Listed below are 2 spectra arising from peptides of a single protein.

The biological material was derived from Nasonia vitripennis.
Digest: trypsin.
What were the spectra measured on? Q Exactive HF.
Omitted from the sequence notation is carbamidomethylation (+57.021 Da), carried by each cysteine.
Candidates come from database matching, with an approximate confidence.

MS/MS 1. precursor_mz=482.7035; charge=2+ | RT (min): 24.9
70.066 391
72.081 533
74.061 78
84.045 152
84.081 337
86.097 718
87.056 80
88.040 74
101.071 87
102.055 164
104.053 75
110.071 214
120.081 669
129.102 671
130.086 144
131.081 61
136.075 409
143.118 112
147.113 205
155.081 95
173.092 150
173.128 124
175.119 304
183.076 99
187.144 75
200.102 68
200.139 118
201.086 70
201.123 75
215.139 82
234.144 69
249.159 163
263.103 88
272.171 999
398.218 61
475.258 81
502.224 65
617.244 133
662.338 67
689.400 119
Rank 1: EAFDDDPR
Assignment confidence: 0.99
Ion assignments:
ion	m/z
imm(P)	70.066
imm(E-H2O)	84.045
imm(D)	88.040
a1	102.055
imm(F)	120.081
a2	173.092
y1	175.119
b2-H2O	183.076
b2	201.086
y2	272.171
y4	502.224

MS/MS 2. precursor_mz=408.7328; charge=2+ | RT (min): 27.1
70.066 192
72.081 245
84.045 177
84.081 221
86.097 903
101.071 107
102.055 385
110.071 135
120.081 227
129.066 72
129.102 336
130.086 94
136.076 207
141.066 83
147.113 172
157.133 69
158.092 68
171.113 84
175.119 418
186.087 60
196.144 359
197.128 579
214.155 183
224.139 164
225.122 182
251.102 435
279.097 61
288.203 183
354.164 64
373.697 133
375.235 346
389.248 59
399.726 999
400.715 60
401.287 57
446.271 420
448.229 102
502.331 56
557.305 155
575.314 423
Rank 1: QLEASLR
Assignment confidence: 0.99
Ion assignments:
ion	m/z
imm(E-H2O)	84.045
imm(L/I)	86.097
a1	101.071
imm(E)	102.055
y1-NH3	158.092
y1	175.119
a2	214.155
b2-H2O	224.139
b2-NH3	225.122
y2	288.203
b3-NH3	354.164
y3	375.235
prec-H2O++	399.726
y4	446.271
y5-H2O	557.305
y5	575.314

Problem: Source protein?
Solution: Cullin-5 (A0A7M7Q9J5).

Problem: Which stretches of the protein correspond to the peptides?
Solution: QLEASLR (107-113), EAFDDDPR (351-358).

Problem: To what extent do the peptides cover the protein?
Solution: Sequence coverage: 15/799 residues, 2%.